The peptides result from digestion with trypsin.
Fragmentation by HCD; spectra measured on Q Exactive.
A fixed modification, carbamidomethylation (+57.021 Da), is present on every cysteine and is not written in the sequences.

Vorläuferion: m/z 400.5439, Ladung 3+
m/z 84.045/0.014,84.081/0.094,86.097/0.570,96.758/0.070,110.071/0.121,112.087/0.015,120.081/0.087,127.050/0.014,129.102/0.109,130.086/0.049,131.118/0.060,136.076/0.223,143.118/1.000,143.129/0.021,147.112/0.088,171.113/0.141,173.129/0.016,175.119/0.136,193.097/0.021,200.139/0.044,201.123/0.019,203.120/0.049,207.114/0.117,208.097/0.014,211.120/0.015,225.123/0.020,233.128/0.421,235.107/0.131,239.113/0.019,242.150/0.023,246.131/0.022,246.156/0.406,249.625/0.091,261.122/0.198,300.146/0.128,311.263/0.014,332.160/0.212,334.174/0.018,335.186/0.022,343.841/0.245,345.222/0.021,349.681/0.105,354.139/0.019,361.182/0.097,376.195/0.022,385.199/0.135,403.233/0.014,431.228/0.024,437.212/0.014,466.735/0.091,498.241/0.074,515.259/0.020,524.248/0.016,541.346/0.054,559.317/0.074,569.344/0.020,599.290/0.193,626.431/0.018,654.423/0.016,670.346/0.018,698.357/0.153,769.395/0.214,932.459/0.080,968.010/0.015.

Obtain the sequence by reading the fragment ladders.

The precursor ion at m/z 400.5439 carries charge 3+, so its neutral mass is 1198.610 Da.

y ions, from the C-terminus, starting at water plus a proton (19.018):
y1 175.119: +156.101 = R
y2 246.156: +71.037 = A
y3 361.182: +115.026 = D
y4 498.241: +137.059 = H
y5 599.290: +101.049 = T
y6 698.357: +99.067 = V
y7 769.395: +71.038 = A
y8 932.459: +163.064 = Y
Spacing between the final y ion and MH+: 267.16 = a gap, left open

The b ions, taken from the N-terminus, build up from a proton (1.007):
b2 171.113: +170.106 = a gap that fits A + V, or G + L/I (order open)
b4 431.228: +260.115 = a gap that fits L/I + M(+15.99), or P + Y (order open)

The complement of y 932.459 lies 97.05 from b 171.113: P

Combined: [170.106]PYAVTHDAR. These steps give only the mass of each gap.

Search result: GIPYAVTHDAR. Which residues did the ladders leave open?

GI accounts for the 170.106 gap (calc. 170.106).
Total: 1198.609 Da calculated, 1198.610 Da from the precursor.

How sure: 99%
Annotated peaks:
175.119: y1
246.156: y2
361.182: y3
498.241: y4
249.625: y4^2
599.290: y5
300.146: y5^2
698.357: y6
349.681: y6^2
769.395: y7
385.199: y7^2
932.459: y8
466.735: y8^2
515.259: y9^2
343.841: y9^3
171.113: b2
431.228: b4
376.195: y7-H2O^2
143.118: a2
403.233: a4
173.129: int. VT-CO
201.123: int. VT
207.114: int. YA-CO
211.120: int. TH-CO
233.128: int. PY-CO
235.107: int. YA
239.113: int. TH
261.122: int. PY
332.160: int. PYA
334.174: int. YAV
354.139: int. THD
86.097: imm L/I
110.071: imm H
112.087: imm R-NH3
136.076: imm Y